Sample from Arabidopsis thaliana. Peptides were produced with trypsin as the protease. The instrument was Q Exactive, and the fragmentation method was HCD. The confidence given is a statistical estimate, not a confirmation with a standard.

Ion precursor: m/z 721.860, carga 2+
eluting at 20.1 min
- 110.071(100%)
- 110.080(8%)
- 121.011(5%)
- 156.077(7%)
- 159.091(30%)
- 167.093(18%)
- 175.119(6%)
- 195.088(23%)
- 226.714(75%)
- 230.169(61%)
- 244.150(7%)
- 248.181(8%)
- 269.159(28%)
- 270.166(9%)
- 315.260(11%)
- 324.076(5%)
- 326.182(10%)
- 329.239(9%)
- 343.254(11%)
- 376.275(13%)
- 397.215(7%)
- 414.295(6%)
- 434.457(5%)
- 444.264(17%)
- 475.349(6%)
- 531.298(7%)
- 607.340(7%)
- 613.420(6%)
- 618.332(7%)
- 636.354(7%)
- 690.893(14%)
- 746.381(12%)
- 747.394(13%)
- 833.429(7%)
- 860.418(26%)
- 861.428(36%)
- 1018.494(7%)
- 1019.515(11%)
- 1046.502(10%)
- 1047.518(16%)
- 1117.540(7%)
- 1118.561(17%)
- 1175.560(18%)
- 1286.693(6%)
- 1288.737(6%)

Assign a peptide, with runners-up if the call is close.
[TMT6plex]-VDSSQNWAGHI
Posterior probability: 99%
Runners-up: none close

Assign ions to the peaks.
Imm-H (110.07), tag ion (230.17), Imm-W (159.09), y2 (269.16), b6 (860.42), b2 (444.26), b5 (746.38), y3 (326.18), b7 (1046.50), b1 (329.24), y2+i (270.17), b3 (531.30), b4 (618.33), y4 (397.22), b8 (1117.54)